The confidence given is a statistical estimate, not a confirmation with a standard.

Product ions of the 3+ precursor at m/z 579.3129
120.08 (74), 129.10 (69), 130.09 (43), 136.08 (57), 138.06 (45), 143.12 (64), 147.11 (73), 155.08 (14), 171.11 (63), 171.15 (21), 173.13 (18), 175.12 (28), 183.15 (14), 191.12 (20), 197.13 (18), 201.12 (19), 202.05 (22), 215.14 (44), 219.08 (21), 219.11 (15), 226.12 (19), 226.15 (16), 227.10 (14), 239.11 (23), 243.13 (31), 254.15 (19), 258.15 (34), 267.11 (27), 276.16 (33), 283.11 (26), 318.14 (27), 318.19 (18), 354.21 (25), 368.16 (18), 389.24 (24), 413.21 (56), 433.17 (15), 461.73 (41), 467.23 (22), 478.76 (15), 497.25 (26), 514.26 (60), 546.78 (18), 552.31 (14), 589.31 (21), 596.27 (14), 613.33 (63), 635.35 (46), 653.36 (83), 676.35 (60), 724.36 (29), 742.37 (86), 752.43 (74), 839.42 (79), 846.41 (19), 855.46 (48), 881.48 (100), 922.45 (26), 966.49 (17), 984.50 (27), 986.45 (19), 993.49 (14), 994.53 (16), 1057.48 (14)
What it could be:
1. KPQPTTVEIEVTHEK, probability 0.99
Mods: none
Share of listed intensity explained: 55%
Protein's organism: Caenorhabditis elegans
Peak labels: b8 at 881.48 | y6 at 742.37 | b6 at 653.36 | b7 at 752.43 | y1 at 147.11 | y1-H2O at 129.10 | y5 at 613.33 | y4 at 514.26 | y3 at 413.21 | y7 at 855.46 | b6-H2O at 635.35 | int. EI-CO at 215.14 | y1-NH3 at 130.09 | y2-H2O at 258.15 | y2 at 276.16 | int. EI at 243.13 | y6-H2O at 724.36 | int. HE at 267.11 | y8 at 984.50 | b3 at 354.21 | int. TH at 239.11 | int. EVTH at 467.23 | int. TV at 201.12 | int. PQ at 226.12 | int. THE at 368.16 | int. TV-CO at 173.13 | y8-H2O at 966.49 | b2 at 226.15 | b5 at 552.31

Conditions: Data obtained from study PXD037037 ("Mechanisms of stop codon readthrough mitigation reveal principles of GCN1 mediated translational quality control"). The study covers Caenorhabditis elegans and Homo sapiens. The digestion used trypsin. Note that the data were acquired on Q Exactive HF with HCD fragmentation.